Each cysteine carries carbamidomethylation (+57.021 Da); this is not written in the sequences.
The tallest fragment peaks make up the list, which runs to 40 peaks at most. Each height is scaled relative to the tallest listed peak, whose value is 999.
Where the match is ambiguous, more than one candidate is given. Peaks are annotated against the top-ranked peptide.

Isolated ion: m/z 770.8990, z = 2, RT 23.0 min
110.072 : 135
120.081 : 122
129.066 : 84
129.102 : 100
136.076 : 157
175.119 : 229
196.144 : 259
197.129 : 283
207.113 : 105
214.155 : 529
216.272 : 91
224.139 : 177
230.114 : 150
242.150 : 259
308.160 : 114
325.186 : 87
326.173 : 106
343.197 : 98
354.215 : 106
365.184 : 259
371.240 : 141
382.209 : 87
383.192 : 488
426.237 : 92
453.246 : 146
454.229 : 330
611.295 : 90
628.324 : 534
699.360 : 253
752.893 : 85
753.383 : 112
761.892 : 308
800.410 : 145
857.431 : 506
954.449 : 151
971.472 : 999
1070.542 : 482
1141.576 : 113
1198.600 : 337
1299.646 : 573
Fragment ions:
- 175.119: y_1
- 371.240: y_3
- 628.324: y_5
- 699.360: y_6
- 800.410: y_7
- 857.431: y_8
- 971.472: y_9
- 1070.542: y_10
- 1141.576: y_11
- 1198.600: y_12
- 1299.646: y_13
- 242.150: b_2
- 343.197: b_3
- 354.215: y_3-NH3
- 611.295: y_5-NH3
- 954.449: y_9-NH3
- 224.139: b_2-H2O
- 325.186: b_3-H2O
- 326.173: b_3-NH3
- 382.209: b_4-H2O
- 383.192: b_4-NH3
- 453.246: b_5-H2O
- 454.229: b_5-NH3
- 214.155: a_2
- 761.892: p-H2O++
- 129.066: internal-GA
- 197.129: internal-PV
- 230.114: internal-TGA
Candidate sequences:
1. QLTGAVNGTAPCPVR (0.99)
Formula: C64H109N21O21S
Theoretical neutral mass: 1539.7828 Da
Mass error: +0.4 ppm
Matched intensity: 83%
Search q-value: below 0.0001
Protein: Epimerase family protein sdr39u1 (EmuJ_000708500, A0A068Y435)
Position in protein: 279-293
Neutral mass: 1539.783 Da
Order not shown by the fragments: Q1-L2, P11-C12, P13-V14

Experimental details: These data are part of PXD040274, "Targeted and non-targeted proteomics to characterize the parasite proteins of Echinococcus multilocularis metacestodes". Organism of origin: Echinococcus multilocularis. The sample: material: metacestode vesicle tissue; method: nanoLC C18, Q Exactive, data-dependent label-free. Peptides were generated by digestion with trypsin. The peptide ions were fragmented by HCD.